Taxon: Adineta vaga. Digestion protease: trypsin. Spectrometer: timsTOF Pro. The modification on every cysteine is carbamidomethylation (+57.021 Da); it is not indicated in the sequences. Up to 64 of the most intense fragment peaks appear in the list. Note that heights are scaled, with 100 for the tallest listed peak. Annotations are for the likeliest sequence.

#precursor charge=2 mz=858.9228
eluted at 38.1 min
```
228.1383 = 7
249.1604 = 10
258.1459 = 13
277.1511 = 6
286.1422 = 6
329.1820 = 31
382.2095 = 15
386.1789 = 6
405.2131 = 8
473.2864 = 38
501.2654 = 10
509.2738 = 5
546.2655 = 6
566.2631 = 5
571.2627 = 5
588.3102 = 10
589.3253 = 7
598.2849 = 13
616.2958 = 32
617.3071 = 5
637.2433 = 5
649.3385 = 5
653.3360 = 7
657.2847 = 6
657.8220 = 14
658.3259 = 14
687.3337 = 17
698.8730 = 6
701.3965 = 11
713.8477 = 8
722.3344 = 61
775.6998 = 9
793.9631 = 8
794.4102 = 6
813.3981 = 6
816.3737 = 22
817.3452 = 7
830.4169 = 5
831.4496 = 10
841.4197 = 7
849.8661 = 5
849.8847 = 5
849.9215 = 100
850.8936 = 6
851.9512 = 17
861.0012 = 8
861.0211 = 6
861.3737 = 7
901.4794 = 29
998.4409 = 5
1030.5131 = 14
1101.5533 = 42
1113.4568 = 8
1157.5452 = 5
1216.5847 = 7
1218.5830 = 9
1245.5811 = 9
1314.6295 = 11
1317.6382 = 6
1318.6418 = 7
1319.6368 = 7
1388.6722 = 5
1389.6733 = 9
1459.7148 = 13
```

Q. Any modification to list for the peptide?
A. Yes, modified as follows: deamidation on N12.

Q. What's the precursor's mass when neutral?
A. The neutral mass is 1715.831 Da, from (m/z − 1.00728) × 2.

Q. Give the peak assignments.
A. [(473.2864, "y(4)"), (588.3102, "y(5)"), (701.3965, "y(6)"), (901.4794, "y(8)"), (1030.5131, "y(9)"), (1101.5533, "y(10)"), (1216.5847, "y(11)"), (1317.6382, "y(12)"), (1388.6722, "y(13)"), (1459.7148, "y(14)"), (794.4102, "y(15)++"), (258.1459, "b(2)"), (329.1820, "b(3)"), (501.2654, "b(5)"), (616.2958, "b(6)"), (687.3337, "b(7)"), (816.3737, "b(8)"), (813.3981, "y(7)-NH3"), (382.2095, "b(4)-H2O"), (598.2849, "b(6)-H2O"), (998.4409, "b(10)-H2O"), (849.9215, "precursor-H2O++"), (286.1422, "int. LN[Deamidated]G"), (1318.6418, "y(12) isotope"), (1319.6368, "y(12) 2nd isotope")]

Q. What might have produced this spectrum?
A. EKAATDAEAELN[Deamidated]GLQR
Posterior probability: 99%
Alternatives: none

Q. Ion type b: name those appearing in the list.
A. b2, b3, b5, b6, b7 and b8.

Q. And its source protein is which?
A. Tropomyosin (EDS130_LOCUS1051, A0A813N2Z0, Adineta ricciae), residues 85 to 100.